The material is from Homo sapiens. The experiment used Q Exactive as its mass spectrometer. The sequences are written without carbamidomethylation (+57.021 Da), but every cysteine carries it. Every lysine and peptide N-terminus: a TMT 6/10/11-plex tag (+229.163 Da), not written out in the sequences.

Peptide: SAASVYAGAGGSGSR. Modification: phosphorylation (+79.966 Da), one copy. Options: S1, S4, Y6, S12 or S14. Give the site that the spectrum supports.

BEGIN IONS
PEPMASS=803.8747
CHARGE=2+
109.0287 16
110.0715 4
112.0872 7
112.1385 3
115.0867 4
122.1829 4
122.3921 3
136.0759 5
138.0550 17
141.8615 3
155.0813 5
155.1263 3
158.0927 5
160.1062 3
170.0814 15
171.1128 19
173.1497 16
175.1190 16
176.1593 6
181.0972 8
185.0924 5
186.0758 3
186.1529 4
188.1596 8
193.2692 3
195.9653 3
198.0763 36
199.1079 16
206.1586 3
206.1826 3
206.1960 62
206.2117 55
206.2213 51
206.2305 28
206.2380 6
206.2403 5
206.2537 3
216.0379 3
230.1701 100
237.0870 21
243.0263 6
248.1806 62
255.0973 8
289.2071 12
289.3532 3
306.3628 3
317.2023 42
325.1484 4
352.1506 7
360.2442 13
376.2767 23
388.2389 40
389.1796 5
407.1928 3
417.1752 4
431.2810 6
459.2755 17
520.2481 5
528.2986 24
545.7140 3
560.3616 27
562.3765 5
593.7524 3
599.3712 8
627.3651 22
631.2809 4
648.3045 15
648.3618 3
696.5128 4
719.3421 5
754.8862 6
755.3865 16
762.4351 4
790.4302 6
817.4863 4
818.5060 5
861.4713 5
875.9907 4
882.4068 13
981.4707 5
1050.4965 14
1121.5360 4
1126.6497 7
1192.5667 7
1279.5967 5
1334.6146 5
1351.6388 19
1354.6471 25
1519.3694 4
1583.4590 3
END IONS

Assigned site S4: SAAS(ph)VYAGAGGSGSR. Placement on S4 fits y10 at 882.4068 and y11 at 981.4707; placement on Y6 does not. Fits S4, not S1: b1 at 317.2023, b2 at 388.2389 and b3 at 459.2755. With the modification on S4 there is a fit to y8 at 648.3045, y10 at 882.4068 and y11 at 981.4707; with it on S12 there is not.

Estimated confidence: almost certain
Assigned peaks:
230.1701 intact tag
317.2023 b1
388.2389 b2
528.2986 b4-H3PO4
627.3651 b5-H3PO4
459.2755 b3
175.1190 y1
648.3045 y8
1050.4965 y12-H3PO4
882.4068 y10
360.2442 a2
289.2071 a1
112.0872 Imm-R-NH3
1192.5667 y14-H3PO4
754.8862 prec-H3PO4^2
431.2810 a3
790.4302 b6-H3PO4
981.4707 y11
861.4713 b7-H3PO4
520.2481 y6
136.0759 Imm-Y
389.1796 y4-NH3
158.0927 y1-NH3
719.3421 y9
1121.5360 y13-H3PO4
631.2809 y8-NH3